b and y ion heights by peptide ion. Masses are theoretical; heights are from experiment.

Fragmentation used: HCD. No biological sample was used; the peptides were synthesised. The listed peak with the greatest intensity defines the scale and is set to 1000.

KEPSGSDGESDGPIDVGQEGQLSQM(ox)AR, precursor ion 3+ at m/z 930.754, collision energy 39
175.119 [976] y(1)
246.156 [534] y(2)
355.198 [437] b(3)
393.191 [247] y(3)
442.230 [221] b(4)
499.251 [194] b(5)
521.250 [384] y(4)
586.283 [220] b(6)
608.282 [800] y(5)
622.257 [256] b(13)^2+
701.310 [437] b(7)
721.366 [563] y(6)
736.313 [453] b(15)^2+
758.332 [194] b(8)
849.425 [139] y(7)
887.374 [612] b(9)
906.446 [581] y(8)
974.406 [202] b(10)
1035.489 [297] y(9)
1089.433 [368] b(11)
1146.455 [1000] b(12)
1220.569 [179] y(11)
1319.637 [173] y(12)
1471.618 [215] b(15)

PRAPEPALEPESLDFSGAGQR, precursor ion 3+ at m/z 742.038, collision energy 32
175.119 [85] y(1)
254.161 [35] b(2)
276.150 [24] b(5)^2+
303.178 [12] y(2)
324.677 [249] b(6)^2+
360.195 [355] b(7)^2+
360.199 [355] y(3)
416.737 [155] b(8)^2+
431.236 [61] y(4)
481.259 [128] b(9)^2+
488.258 [278] y(5)
529.785 [19] b(10)^2+
551.294 [347] b(5)
575.290 [422] y(6)
594.306 [22] b(11)^2+
632.302 [435] y(12)^2+
637.822 [22] b(12)^2+
648.346 [27] b(6)
694.364 [16] b(13)^2+
719.383 [679] b(7)
722.358 [485] y(7)
751.878 [51] b(14)^2+
832.468 [414] b(8)
837.385 [630] y(8)
950.458 [189] y(18)^2+
950.469 [189] y(9)
961.510 [1000] b(9)
1037.501 [391] y(10)
1166.544 [142] y(11)
1187.605 [51] b(11)
1263.596 [563] y(12)
1274.638 [26] b(12)
1392.639 [50] y(13)
1502.749 [12] b(14)

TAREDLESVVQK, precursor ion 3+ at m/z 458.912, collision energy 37
138.089 [1] y(2)^2+
147.113 [119] y(1)
165.100 [3] b(3)^2+
173.092 [39] b(2)
187.624 [2] y(3)^2+
229.622 [4] b(4)^2+
237.158 [7] y(4)^2+
275.171 [204] y(2)
280.674 [2] y(5)^2+
287.135 [109] b(5)^2+
329.193 [69] b(3)
343.677 [6] b(6)^2+
374.240 [291] y(3)
408.198 [4] b(7)^2+
451.714 [2] b(8)^2+
458.236 [41] b(4)
473.308 [64] y(4)
560.340 [207] y(5)
573.263 [1000] b(5)
601.822 [5] y(10)^2+
637.341 [4] y(11)^2+
686.347 [211] b(6)
689.383 [47] y(6)
815.389 [58] b(7)
902.421 [26] b(8)
1001.490 [6] b(9)
1100.558 [2] b(10)

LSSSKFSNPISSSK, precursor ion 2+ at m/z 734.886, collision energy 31
147.113 [134] y(1)
201.123 [172] b(2)
234.145 [185] y(2)
288.155 [16] b(3)
321.177 [273] y(3)
375.187 [53] b(4)
408.209 [554] y(4)
426.217 [17] b(8)^2+
474.743 [68] b(9)^2+
503.282 [127] b(5)
521.293 [36] y(5)
531.285 [19] b(10)^2+
547.796 [140] y(10)^2+
574.801 [22] b(11)^2+
591.312 [218] y(11)^2+
618.346 [522] y(6)
634.828 [458] y(12)^2+
650.351 [169] b(6)
678.344 [521] y(13)^2+
732.389 [184] y(7)
737.383 [66] b(7)
819.421 [569] y(8)
851.426 [249] b(8)
948.479 [102] b(9)
966.489 [1000] y(9)
1061.563 [118] b(10)
1094.584 [191] y(10)
1148.595 [42] b(11)
1181.616 [108] y(11)
1235.627 [35] b(12)
1268.648 [127] y(12)
1322.659 [24] b(13)
1355.680 [27] y(13)

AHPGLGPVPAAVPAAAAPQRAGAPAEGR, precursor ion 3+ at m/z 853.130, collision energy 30
175.119 [27] y(1)
209.103 [359] b(2)
232.140 [100] y(2)
363.178 [39] b(4)
476.262 [51] b(5)
484.769 [8] b(11)^2+
529.273 [20] y(5)
533.283 [46] b(6)
590.813 [11] y(12)^2+
626.331 [6] y(13)^2+
630.336 [5] b(7)
657.331 [9] y(7)
661.850 [6] y(14)^2+
689.385 [17] b(16)^2+
728.369 [17] y(8)
729.404 [25] b(8)
745.895 [209] y(16)^2+
795.429 [61] y(17)^2+
830.948 [73] y(18)^2+
866.466 [55] y(19)^2+
914.992 [1000] y(20)^2+
915.510 [824] b(20)^2+
964.527 [40] y(21)^2+
968.531 [10] b(11)
1013.053 [325] y(22)^2+
1041.564 [350] y(23)^2+
1067.600 [13] b(12)
1098.106 [46] y(24)^2+
1099.103 [32] b(25)^2+
1109.581 [12] y(11)
1126.617 [84] y(25)^2+
1175.143 [402] y(26)^2+
1448.801 [7] b(17)
1490.782 [17] y(16)

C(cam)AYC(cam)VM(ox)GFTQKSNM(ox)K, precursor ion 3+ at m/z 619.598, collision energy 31
147.113 [460] y(1)
232.075 [952] b(2)
395.138 [371] b(3)
426.716 [88] y(7)^2+
495.223 [260] y(4)
528.761 [75] y(9)^2+
555.169 [68] b(4)
602.278 [590] y(10)^2+
623.318 [206] y(5)
651.813 [420] y(11)^2+
731.828 [762] y(12)^2+
751.377 [101] y(6)
813.360 [1000] y(13)^2+
848.878 [246] y(14)^2+
852.424 [304] y(7)
1056.514 [248] y(9)
1203.550 [80] y(10)

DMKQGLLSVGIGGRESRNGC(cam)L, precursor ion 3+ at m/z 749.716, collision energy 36
132.102 [56] y(1)
292.133 [71] y(2)
375.170 [51] b(3)
503.228 [102] b(4)
638.315 [127] y(12)^2+
687.849 [72] y(13)^2+
731.365 [345] y(14)^2+
787.907 [356] y(15)^2+
844.449 [213] y(16)^2+
872.960 [1000] y(17)^2+
873.450 [839] b(8)
936.989 [913] y(18)^2+
1001.037 [99] y(19)^2+

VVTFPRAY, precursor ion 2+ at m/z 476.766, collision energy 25
182.081 [15] y(1)
199.144 [257] b(2)
253.640 [7] y(4)^2+
300.192 [50] b(3)
327.174 [8] y(5)^2+
377.698 [12] y(6)^2+
409.219 [4] y(3)
427.232 [10] y(7)^2+
447.260 [3] b(4)
506.272 [263] y(4)
653.341 [135] y(5)
754.388 [1000] y(6)
771.451 [3] b(7)
853.457 [60] y(7)

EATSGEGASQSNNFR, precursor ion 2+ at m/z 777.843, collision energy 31
175.119 [101] y(1)
201.087 [184] b(2)
302.135 [101] b(3)
322.187 [111] y(2)
389.167 [18] b(4)
426.702 [15] y(7)^2+
436.230 [72] y(3)
446.188 [36] b(5)
490.731 [19] y(9)^2+
550.273 [124] y(4)
575.231 [61] b(6)
583.763 [51] y(11)^2+
627.279 [48] y(12)^2+
637.305 [390] y(5)
677.803 [77] y(13)^2+
703.289 [42] b(8)
765.364 [220] y(6)
852.396 [775] y(7)
923.433 [257] y(8)
980.454 [1000] y(9)
1109.497 [225] y(10)
1166.518 [461] y(11)
1253.551 [302] y(12)
1354.598 [87] y(13)

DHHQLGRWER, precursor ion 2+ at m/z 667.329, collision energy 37
175.119 [509] y(1)
253.093 [464] b(2)
390.152 [140] b(3)
518.211 [71] b(4)
541.286 [269] y(8)^2+
609.816 [1000] y(9)^2+
703.363 [85] y(5)
816.448 [78] y(6)
944.506 [60] y(7)

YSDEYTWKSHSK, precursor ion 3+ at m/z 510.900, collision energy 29
147.113 [92] y(1)
234.145 [62] y(2)
251.103 [96] b(2)
371.204 [19] y(3)
437.233 [39] y(7)^2+
458.236 [79] y(4)
518.764 [109] y(8)^2+
583.285 [149] y(9)^2+
640.799 [470] y(10)^2+
684.315 [1000] y(11)^2+
772.410 [64] y(6)
873.458 [57] y(7)
1036.521 [29] y(8)

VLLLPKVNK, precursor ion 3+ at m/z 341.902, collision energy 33
147.113 [178] y(1)
213.160 [103] b(2)
261.156 [362] y(2)
293.190 [386] y(5)^2+
349.732 [84] y(6)^2+
360.224 [427] y(3)
406.274 [10] y(7)^2+
488.319 [214] y(4)
585.372 [1000] y(5)
698.456 [197] y(6)
811.540 [28] y(7)

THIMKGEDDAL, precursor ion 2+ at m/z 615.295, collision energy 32
132.102 [189] y(1)
239.114 [1000] b(2)
352.198 [393] b(3)
456.716 [257] b(8)^2+
483.238 [111] b(4)
514.229 [293] b(9)^2+
549.748 [96] b(10)^2+
564.771 [182] y(10)^2+
878.392 [277] y(8)
912.424 [107] b(8)
991.477 [544] y(9)
1098.488 [126] b(10)